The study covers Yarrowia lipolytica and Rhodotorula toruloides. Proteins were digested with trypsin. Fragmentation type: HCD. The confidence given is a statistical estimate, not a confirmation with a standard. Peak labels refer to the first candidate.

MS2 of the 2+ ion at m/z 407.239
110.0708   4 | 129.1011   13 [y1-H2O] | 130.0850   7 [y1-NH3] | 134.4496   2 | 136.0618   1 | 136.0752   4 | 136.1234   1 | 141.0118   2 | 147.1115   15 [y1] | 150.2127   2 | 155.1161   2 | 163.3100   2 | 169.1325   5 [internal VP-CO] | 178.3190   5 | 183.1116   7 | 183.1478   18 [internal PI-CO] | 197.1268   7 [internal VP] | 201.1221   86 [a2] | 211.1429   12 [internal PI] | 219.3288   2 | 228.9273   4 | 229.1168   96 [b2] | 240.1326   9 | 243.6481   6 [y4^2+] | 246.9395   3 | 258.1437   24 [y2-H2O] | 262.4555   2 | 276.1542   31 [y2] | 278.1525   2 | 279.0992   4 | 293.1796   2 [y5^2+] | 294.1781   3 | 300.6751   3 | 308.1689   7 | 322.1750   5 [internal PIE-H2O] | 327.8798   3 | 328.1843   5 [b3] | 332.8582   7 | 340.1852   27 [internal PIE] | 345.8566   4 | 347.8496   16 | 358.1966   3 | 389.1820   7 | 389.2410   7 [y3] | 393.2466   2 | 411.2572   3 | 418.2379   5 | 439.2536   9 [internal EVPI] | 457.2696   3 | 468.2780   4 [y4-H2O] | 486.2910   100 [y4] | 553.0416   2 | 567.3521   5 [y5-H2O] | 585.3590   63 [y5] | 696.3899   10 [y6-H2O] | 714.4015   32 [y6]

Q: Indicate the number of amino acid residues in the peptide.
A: Its length is 7 residues.

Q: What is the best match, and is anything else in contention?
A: VEVPIEK [0.99]